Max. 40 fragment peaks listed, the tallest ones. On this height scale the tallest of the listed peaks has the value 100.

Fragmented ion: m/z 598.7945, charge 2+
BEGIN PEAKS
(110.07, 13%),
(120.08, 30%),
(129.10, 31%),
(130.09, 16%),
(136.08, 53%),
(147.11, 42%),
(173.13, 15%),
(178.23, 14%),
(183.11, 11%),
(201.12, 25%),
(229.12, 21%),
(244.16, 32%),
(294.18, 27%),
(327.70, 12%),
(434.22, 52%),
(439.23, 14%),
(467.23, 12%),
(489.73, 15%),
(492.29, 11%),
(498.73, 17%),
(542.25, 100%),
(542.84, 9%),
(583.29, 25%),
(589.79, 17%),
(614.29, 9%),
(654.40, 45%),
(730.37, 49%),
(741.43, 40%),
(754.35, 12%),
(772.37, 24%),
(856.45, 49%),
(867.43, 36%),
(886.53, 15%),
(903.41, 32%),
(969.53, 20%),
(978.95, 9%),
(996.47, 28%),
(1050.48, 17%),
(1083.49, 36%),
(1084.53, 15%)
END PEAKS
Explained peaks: 147.11 is y1, 294.18 is y2, 583.29 is y5, 730.37 is y6, 867.43 is y7, 434.22 is y7 2+, 996.47 is y8, 498.73 is y8 2+, 1083.49 is y9, 542.25 is y9 2+, 201.12 is b2, 467.23 is b4, 614.29 is b5, 772.37 is b7, 903.41 is b8, 1050.48 is b9, 129.10 is y1-H2O, 130.09 is y1-NH3, 489.73 is y8-H2O 2+, 183.11 is b2-H2O, 754.35 is b7-H2O, 173.13 is a2, 439.23 is a4, 589.79 is parent-H2O 2+, 110.07 is immonium H, 120.08 is immonium F
Top hit: ISEHFSAMFK
Chance of being right: 99%
Other possibilities: none
Mass error: +4.1 ppm
Intensity explained: 67%

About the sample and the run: Digestion of the proteins employed trypsin. The instrument was Orbitrap Fusion Lumos, and the fragmentation method was HCD.